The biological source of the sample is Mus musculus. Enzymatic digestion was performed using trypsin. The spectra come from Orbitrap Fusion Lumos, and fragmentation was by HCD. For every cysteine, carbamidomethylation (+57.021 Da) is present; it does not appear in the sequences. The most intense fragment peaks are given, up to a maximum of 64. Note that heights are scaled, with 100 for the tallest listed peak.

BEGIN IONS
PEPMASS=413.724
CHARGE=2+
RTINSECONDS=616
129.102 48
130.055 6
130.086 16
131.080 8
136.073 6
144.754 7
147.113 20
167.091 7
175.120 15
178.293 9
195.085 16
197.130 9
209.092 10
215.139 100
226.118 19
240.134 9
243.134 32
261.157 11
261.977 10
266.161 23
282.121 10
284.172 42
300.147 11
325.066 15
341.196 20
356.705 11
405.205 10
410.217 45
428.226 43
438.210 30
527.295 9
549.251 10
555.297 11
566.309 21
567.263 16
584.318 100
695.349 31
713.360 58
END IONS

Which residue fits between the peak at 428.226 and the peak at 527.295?
Observed 99.069, residue mass 99.068, matched to valine (V).

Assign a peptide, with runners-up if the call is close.
LEGVSGHK
Estimated confidence: 99%
Alternatives: none close

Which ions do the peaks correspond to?
129.10 = y1-H2O; 130.09 = y1-NH3; 147.11 = y1; 215.14 = a2; 243.13 = b2; 266.16 = y2-H2O; 282.12 = internal-SGH; 284.17 = y2; 341.20 = y3; 410.22 = y4-H2O; 428.23 = y4; 527.30 = y5; 566.31 = y6-H2O; 584.32 = y6; 695.35 = y7-H2O; 713.36 = y7